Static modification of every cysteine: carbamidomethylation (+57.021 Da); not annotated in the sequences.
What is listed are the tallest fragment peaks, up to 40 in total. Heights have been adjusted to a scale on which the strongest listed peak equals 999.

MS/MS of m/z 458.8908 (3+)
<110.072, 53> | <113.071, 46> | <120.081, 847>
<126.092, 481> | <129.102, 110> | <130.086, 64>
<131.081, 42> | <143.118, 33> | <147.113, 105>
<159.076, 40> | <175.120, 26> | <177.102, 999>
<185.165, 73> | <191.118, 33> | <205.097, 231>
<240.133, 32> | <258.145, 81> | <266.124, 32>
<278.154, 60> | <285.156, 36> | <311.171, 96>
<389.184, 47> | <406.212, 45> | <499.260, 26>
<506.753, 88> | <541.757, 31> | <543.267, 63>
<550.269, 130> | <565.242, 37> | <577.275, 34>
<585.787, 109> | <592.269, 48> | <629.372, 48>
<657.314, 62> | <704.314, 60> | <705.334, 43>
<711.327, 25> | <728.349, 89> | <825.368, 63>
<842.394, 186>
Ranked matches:
#1 GFASK[+42.0106]NANHQMK | confident, 99%
Mods: acetylation on K5 | Molecular formula: C58H91N19O18S | Error: -0.3 ppm | Matched intensity: 89% | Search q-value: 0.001 | Protein match: Pyruvate dehydrogenase E1 component (aceE1, Q9S2Q3) | Protein positions: 410-421 | Species: Streptomyces coelicolor | Order not shown by the fragments: G1-F2
Labelled peaks: 147.113 -> y1; 278.154 -> y2; 406.212 -> y3; 543.267 -> y4; 657.314 -> y5; 728.349 -> y6; 842.394 -> y7; 506.753 -> y8(2+); 550.269 -> y9(2+); 585.787 -> y10(2+); 205.097 -> b2; 129.102 -> y1-18; 130.086 -> y1-17; 389.184 -> y3-17; 711.327 -> y6-17; 825.368 -> y7-17; 541.757 -> y9-17(2+); 577.275 -> y10-17(2+); 177.102 -> a2; 131.081 -> int AS-28; 159.076 -> int AS; 240.133 -> int SK[+42.0106]-18; 258.145 -> int SK[+42.0106]; 266.124 -> int HQ; 285.156 -> int K[+42.0106]N; 110.072 -> Imm-H; 120.081 -> Imm-F; 126.092 -> Imm-K(ac)-17; 143.118 -> Imm-K(ac)

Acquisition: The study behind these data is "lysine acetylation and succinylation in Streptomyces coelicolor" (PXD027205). Organism of origin: Streptomyces coelicolor. Mycelium from TSB with 50 mM glucose was lysed in urea buffer with deacetylase inhibitors, TCA-precipitated and trypsin-digested. Acetyl- or succinyl-lysine peptides were enriched with antibody beads and run by nanoLC-MS/MS, data-dependent top 20, on a Q Exactive Orbitrap. Digestion was done with trypsin. Recorded with HCD fragmentation (instrument: Q Exactive HF-X).